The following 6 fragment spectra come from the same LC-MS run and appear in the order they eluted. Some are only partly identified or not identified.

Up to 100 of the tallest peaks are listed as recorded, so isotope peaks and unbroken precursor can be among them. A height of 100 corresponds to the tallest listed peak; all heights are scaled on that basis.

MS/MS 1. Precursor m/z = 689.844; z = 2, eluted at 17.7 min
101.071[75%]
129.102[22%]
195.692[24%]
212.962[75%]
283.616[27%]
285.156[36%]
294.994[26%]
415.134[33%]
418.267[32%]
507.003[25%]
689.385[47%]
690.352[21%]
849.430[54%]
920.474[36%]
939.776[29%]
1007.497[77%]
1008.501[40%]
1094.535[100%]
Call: VGQSSASQTDGTLK - 0.90
Formula: C55H95N17O24 | Bonds covered: 5 of 13 | Taxon: Bos taurus | Precursor neutral mass: 1377.673 Da
Fragment matches: imm Q at 101.071, a_2 at 129.102, b_3 at 285.156, y_4 at 418.267, y_8 at 849.430, y_9 at 920.474, y_10 at 1007.497, y_10 M+1 at 1008.501, y_11 at 1094.535

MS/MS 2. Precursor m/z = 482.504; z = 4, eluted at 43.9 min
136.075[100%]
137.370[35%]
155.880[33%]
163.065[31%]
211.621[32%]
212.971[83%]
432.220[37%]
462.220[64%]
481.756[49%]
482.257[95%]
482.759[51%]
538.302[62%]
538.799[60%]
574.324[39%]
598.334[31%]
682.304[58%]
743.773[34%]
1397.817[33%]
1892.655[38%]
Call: TPDKVNHAVLAVGYGEEK - 0.60; alternatively something unlisted - 0.40
Precursor neutral mass: 1925.987 Da
Fragment matches: imm Y at 136.075, b_8^2 at 432.220, y_4 at 462.220, b_10^2 at 538.302, b_10^2 M+1 at 538.799, y_6 at 682.304

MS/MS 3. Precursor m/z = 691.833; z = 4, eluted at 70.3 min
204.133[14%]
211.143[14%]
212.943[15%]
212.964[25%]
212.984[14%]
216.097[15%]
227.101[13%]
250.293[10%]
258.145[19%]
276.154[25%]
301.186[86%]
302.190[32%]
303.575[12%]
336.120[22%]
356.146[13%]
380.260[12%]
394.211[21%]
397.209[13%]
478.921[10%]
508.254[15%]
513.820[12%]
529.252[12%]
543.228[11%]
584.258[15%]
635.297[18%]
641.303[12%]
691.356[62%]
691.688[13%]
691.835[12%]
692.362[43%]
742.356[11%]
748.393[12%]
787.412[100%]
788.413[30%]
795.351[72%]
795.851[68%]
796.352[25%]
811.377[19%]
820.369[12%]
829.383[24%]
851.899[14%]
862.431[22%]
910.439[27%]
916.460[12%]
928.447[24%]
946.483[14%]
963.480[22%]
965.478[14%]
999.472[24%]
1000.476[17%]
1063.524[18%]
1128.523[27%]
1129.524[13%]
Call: AYHEQLSVAEITNAC[Propionamide]FEPANQMVK - 0.90
Formula: C120H186N32O39S2 | Bonds covered: 8 of 23 | Precursor neutral mass: 2763.303 Da
Fragment matches: int SVA at 258.145, y_7^2 at 394.211, int HEQL at 508.254, int PANQMV at 641.303, precursor^4 at 691.835, b_6 at 742.356, y_7 at 787.412, y_7 M+1 at 788.413, b_7-18 at 811.377, b_7 at 829.383, b_8-18 at 910.439, y_8 at 916.460, b_8 at 928.447, b_9 at 999.472, b_9 M+1 at 1000.476, y_9 at 1063.524, b_10 at 1128.523, b_10 M+1 at 1129.524

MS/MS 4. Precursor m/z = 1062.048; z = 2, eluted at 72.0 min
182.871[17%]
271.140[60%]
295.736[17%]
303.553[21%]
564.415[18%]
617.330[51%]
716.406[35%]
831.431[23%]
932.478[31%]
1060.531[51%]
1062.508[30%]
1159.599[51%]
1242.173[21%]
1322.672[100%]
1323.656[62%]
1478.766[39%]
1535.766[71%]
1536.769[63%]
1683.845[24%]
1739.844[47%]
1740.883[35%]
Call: AAQLGFGGVYVQTDVGGAGLSR - 0.90
Formula: C93H147N27O30 | Bonds covered: 10 of 21 | Taxon: Bos taurus | Precursor neutral mass: 2122.081 Da
Fragment matches: b_3 at 271.140, y_7 at 617.330, y_8 at 716.406, y_9 at 831.431, y_10 at 932.478, y_12 at 1159.599, y_13 at 1322.672, y_15 at 1478.766, y_16 at 1535.766, y_16 M+1 at 1536.769, y_18 at 1739.844

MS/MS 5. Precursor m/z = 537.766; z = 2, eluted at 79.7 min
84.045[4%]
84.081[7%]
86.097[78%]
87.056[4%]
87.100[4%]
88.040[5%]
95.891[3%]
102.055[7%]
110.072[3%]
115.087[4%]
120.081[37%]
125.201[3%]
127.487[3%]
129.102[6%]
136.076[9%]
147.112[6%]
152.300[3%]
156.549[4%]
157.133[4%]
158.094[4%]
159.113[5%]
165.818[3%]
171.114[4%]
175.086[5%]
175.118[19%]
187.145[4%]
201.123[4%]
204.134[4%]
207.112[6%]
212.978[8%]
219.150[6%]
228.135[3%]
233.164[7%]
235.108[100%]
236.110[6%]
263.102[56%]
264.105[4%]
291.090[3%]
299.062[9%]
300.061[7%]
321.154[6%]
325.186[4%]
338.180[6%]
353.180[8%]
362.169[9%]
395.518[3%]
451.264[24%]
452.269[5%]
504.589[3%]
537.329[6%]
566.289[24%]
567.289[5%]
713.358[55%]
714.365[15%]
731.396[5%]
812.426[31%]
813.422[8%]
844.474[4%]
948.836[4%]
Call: DFVFDLYR - 0.98
Formula: C52H71N11O14 | Bonds covered: 6 of 7 | Precursor neutral mass: 1073.517 Da
Fragment matches: imm L/I at 86.097, imm L/I M+1 at 87.100, a_1 at 88.040, imm F at 120.081, imm Y at 136.076, y_1-17 at 158.094, y_1 at 175.118, a_2 at 235.108, a_2 M+1 at 236.110, b_2 at 263.102, b_2 M+1 at 264.105, y_2-17 at 321.154, y_2 at 338.180, b_3 at 362.169, y_3 at 451.264, y_3 M+1 at 452.269, y_4 at 566.289, y_4 M+1 at 567.289, y_5 at 713.358, y_5 M+1 at 714.365, y_6 at 812.426

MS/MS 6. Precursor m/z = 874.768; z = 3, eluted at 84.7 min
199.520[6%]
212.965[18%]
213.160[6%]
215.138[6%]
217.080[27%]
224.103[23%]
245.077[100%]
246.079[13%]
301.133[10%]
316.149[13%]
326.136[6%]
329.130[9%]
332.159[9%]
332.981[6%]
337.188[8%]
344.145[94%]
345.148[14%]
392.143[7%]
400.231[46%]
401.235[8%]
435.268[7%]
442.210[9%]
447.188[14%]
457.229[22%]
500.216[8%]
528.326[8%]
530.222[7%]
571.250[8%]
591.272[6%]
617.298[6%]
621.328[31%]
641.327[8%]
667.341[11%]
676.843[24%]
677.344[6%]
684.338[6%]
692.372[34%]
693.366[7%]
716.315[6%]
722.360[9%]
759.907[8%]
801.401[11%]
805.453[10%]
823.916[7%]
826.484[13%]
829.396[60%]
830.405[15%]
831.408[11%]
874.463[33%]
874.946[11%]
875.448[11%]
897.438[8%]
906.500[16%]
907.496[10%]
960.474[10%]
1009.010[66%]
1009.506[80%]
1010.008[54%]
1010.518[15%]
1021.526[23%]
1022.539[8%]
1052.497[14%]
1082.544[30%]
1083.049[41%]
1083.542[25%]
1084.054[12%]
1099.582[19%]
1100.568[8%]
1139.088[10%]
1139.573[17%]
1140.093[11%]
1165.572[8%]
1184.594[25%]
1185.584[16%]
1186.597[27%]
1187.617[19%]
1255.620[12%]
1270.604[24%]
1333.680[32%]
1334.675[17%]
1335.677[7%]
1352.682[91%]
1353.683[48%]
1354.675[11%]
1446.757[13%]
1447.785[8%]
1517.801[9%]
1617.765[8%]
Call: GHGIYLGMPGC[Propionamide]LPAYDTLAGEFIR - 0.90
Formula: C119H180N30O33S2 | Bonds covered: 11 of 23 | Taxon: Bos taurus | Precursor neutral mass: 2621.282 Da
Fragment matches: int PAY at 332.159, y_3 at 435.268, int PGC[Propionamide]L at 442.210, int PAYD at 447.188, y_5 at 621.328, b_6 at 641.327, y_12^2 at 676.843, y_12^2 M+1 at 677.344, b_13^2 at 684.338, y_6 at 692.372, a_8 at 801.401, y_7 at 805.453, b_8 at 829.396, b_8 M+1 at 830.405, b_8 M+2 at 831.408, y_16^2 at 897.438, y_8 at 906.500, y_8 M+1 at 907.496, y_9 at 1021.526, y_10 at 1184.594, y_11 at 1255.620, b_12 at 1270.604, y_12 at 1352.682, y_12 M+1 at 1353.683, y_12 M+2 at 1354.675
Probable co-eluting peptide: DEVLFPSWEALFSGSEGQLKPGAR (3+), giving b_2 at 245.077, b_3 at 344.145, y_4 at 400.231, b_4 at 457.229, y_5 at 528.326, y_8 at 826.484, y_11 at 1099.582, y_13 at 1333.680, y_14 at 1446.757, y_15 at 1517.801

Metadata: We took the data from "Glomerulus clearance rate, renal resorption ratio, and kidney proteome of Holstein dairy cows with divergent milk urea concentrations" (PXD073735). Taxon: Bos taurus. Kidney cortex and medulla powder was lysed, separated by SDS-PAGE, and each lane cut into 10 slices for in-gel trypsin digestion. Peptides were run on EASY-nLC 1200 C18 nanoLC with a Q Exactive HF Orbitrap; slice data merged per animal. The sample: strain: German Holstein; material: kidney cortex and medulla; medium: total mixed ration, 15% crude protein. Digestion enzyme: trypsin. Instrument of acquisition: Q Exactive HF.